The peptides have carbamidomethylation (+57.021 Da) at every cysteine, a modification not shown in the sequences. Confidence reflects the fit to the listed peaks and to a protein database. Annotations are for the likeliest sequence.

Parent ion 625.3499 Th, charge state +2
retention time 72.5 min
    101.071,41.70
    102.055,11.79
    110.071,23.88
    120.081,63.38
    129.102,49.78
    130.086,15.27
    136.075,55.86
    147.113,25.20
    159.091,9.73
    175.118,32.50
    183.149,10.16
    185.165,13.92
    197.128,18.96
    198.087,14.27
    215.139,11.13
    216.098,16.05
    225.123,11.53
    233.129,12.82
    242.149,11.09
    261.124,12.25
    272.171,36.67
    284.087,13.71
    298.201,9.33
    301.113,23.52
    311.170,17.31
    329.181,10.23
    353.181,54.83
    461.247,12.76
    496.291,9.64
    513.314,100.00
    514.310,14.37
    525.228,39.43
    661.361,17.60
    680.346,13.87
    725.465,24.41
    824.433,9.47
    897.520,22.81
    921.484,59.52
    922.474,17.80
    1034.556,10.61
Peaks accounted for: [(175.118, "y1"), (513.314, "y4"), (725.465, "y6"), (897.520, "y8"), (225.123, "b2"), (353.181, "b3"), (525.228, "b5"), (496.291, "y4-NH3"), (197.128, "a2"), (301.113, "int. QGD"), (101.071, "immonium Q")]
ID: (pyro)-QLQGDVLPIQR - confident, 99%
Modifications: cyclisation to pyroglutamate on the N-terminus | Calculated monoisotopic mass: 1248.6826 Da | Backbone bonds with an ion: 5 of 10 | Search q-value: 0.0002 | Residues the ladder does not order: Q1-L2, G4-D5, V6-L7, P8-Q10

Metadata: The digestion used trypsin. Measured on Q Exactive HF-X (HCD).